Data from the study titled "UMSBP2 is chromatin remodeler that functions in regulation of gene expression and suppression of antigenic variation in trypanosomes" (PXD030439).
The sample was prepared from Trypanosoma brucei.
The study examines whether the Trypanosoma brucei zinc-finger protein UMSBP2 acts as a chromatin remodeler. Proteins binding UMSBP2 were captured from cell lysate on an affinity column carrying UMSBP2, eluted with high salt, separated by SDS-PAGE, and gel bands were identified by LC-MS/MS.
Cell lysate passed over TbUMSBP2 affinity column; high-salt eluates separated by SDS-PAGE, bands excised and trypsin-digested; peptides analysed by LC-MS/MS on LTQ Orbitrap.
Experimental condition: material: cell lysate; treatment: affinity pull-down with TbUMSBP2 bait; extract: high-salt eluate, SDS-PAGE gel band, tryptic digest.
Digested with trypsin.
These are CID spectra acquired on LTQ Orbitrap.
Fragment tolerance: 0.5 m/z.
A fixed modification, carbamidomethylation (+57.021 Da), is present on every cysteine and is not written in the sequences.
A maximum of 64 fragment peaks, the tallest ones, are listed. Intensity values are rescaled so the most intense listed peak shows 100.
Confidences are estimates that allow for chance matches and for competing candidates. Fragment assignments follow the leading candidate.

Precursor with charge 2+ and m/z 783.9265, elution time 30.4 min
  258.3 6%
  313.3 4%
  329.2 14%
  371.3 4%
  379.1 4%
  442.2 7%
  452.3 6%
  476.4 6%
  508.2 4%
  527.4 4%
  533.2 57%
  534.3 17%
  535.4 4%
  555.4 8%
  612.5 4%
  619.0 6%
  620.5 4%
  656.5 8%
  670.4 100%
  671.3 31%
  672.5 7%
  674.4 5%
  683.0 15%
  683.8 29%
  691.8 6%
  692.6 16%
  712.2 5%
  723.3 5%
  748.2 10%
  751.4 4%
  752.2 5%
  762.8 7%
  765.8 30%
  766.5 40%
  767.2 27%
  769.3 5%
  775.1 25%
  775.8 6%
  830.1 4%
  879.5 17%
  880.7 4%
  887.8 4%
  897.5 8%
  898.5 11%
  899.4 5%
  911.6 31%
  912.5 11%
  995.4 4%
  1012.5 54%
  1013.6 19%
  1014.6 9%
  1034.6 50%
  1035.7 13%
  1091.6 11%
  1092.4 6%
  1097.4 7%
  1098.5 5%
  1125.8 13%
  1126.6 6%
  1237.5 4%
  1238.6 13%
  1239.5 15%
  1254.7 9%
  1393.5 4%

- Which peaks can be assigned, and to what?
  b3 (313.3) | y3 (329.2) | b4 (442.2) | y4 (476.4) | a5 (527.4) | y5 (533.2) | y5 13C (534.3) | b5 (555.4) | b6 (656.5) | y6 (670.4) | y6 13C (671.3) | y12-18^2 (683.0) | b7-18 or y7-17 (766.5) | precursor-18^2 (775.1) | b8-18 (879.5) | b8 (897.5) | y8 (911.6) | y8 13C (912.5) | y9 (1012.5) | y9 13C (1013.6) | b9 (1034.6) | b9 13C (1035.7) | b10 (1091.6) | b10 13C (1092.4) | y10 (1125.8) | y10 13C (1126.6) | b11 (1238.6) | y11 (1254.7)

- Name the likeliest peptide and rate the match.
  AIQELTQIHGFGPR
How sure: confident, 99%

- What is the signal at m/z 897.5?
  The ion b8 gives the peak at m/z 897.5; it corresponds to the first 8 residues (AIQELTQI), charge 1+.

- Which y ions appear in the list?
  y3, y4, y5, y6, y8, y9, y10 and y11.